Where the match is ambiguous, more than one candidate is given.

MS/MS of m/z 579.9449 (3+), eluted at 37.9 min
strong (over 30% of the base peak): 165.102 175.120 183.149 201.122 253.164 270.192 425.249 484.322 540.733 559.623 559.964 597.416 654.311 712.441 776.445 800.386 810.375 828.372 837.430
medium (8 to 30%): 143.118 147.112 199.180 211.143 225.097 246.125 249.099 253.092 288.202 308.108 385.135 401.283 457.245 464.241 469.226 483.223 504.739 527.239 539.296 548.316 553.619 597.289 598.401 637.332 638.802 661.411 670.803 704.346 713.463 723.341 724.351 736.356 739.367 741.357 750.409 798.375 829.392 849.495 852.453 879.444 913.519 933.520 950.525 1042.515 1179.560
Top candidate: LGMEQHYELGEYIR
Confidence: 0.90
Competing matches: none close
PTMs: none | Theoretical neutral mass: 1736.8192 Da | Matched intensity: 15% | Bonds covered: 8 of 13 | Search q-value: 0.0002 | From protein: Prostatic acid phosphatase (ACP3, P15309) | Position in protein: 73-86 | Protein's organism: Homo sapiens | Order taken from the database: L1-E4, G10-Y12
Fragment annotation: 175.120: y1, 288.202: y2, 637.332: y5, 750.409: y6, 879.444: y7, 1042.515: y8, 1179.560: y9, 654.311: y10++, 270.192: y2-H2O, 143.118: a2

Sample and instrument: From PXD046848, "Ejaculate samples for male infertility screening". Derived from Homo sapiens. Sample details: material: seminal plasma; clinical group: healthy normozoospermic fertile. The digestion used trypsin. What were the spectra measured on? Q Exactive HF.